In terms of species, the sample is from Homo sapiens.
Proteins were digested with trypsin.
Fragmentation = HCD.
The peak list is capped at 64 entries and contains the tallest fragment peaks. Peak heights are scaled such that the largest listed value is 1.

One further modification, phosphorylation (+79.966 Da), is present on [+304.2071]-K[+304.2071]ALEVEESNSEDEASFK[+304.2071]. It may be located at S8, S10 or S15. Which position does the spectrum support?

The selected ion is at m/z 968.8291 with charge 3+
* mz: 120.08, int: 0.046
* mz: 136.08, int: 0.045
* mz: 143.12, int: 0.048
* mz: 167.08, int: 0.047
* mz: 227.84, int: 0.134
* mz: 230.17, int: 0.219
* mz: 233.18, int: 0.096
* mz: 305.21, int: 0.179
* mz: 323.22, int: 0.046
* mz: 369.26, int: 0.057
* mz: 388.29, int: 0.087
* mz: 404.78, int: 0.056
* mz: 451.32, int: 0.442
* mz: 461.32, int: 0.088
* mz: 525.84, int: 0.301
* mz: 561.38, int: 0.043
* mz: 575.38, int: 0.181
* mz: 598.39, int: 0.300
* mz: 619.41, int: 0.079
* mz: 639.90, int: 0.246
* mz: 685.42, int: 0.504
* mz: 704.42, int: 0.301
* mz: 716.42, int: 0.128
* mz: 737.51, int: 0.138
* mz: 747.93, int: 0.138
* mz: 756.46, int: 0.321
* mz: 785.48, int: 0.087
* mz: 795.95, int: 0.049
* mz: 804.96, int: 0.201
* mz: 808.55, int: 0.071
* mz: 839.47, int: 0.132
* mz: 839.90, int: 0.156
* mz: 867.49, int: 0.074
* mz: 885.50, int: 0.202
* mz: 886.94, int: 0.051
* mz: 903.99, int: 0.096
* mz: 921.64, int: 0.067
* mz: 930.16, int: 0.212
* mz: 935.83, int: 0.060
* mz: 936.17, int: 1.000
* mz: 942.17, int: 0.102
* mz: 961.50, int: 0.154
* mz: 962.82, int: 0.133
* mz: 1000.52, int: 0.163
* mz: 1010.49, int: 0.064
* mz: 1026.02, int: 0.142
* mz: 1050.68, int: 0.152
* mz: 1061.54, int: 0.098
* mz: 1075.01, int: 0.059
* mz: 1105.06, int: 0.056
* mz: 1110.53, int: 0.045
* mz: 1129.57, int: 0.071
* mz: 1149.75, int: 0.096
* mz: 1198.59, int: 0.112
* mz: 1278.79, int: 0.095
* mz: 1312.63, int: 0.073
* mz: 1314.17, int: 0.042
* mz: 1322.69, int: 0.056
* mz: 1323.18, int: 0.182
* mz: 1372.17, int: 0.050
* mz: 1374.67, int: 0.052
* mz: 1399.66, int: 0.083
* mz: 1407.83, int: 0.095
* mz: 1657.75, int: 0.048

The signal assigned to b8++ at 747.93 and b9++ at 804.96 is compatible with S10 and not with S8. With the modification on S10 there is a fit to y3 at 685.42, y4 at 756.46 and y5 at 885.50; with it on S15 there is not. Localized to S10: [+304.2071]-K[+304.2071]ALEVEESNS[+79.9663]EDEASFK[+304.2071].

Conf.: confident
Fragment matches:
imm. F 120.08
cleaved tag 305.21
b1++ 369.26
b2++ 404.78
y1 451.32
b3++ 461.32
b4++ 525.84
b5++ 575.38
y2 598.39
b6++ 639.90
y3 685.42
b7++ 704.42
b1 737.51
b8++ 747.93
y4 756.46
b9-H2O++ 795.95
b9++ 804.96
b2 808.55
b10-H3PO4++ 839.47
y5-H2O 867.49
y5 885.50
b11-H3PO4++ 903.99
b3 921.64
prec-H3PO4+++ 936.17
b12-H3PO4++ 961.50
prec-H2O+++ 962.82
y6 1000.52
b12++ 1010.49
b13-H3PO4++ 1026.02
b4 1050.68
b14-H3PO4++ 1061.54
b13++ 1075.01
b15-H3PO4++ 1105.06
b14++ 1110.53
y7 1129.57
b5 1149.75
y8-H3PO4 1198.59
b6 1278.79
y9-H3PO4 1312.63
y10-H3PO4 1399.66
b7 1407.83
y12-H3PO4 1657.75